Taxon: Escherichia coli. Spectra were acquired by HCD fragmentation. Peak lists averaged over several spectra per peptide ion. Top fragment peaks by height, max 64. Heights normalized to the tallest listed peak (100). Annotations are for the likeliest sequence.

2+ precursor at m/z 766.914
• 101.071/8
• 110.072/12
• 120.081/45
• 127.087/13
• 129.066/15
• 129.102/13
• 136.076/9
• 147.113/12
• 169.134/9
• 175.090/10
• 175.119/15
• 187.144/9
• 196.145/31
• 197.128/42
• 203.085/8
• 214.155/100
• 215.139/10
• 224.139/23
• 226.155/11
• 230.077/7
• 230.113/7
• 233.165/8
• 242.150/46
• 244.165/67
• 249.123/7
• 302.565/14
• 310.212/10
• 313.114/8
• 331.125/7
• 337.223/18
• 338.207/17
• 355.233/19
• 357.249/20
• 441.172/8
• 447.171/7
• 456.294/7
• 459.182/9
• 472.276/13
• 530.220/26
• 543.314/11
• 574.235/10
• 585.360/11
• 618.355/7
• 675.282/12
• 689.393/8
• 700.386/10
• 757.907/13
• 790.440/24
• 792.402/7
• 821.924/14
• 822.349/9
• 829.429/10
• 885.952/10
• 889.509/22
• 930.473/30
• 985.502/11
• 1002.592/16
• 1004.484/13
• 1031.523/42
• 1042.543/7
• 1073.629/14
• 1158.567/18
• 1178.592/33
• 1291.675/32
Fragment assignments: 147.11 y1, 244.17 y2, 357.25 y3, 472.28 y4, 585.36 y5, 700.39 y6, 829.43 y7, 930.47 y8, 1031.52 y9, 1178.59 y10, 1291.68 y11, 242.15 b2, 355.23 b3, 129.10 y1-H2O, 226.16 y2-H2O, 224.14 b2-H2O, 337.22 b3-H2O, 338.21 b3-NH3, 1158.57 b10-H2O, 101.07 a1, 214.16 a2, 757.91 p-H2O++, 249.12 FT internal, 447.17 TTED internal, 120.08 Imm-F
Best match: QILFTTEDIDLPK
Estimated confidence: 99%
Formula: C70H113N15O23; Theoretical neutral mass: 1531.8134 Da; Intensity explained: 56%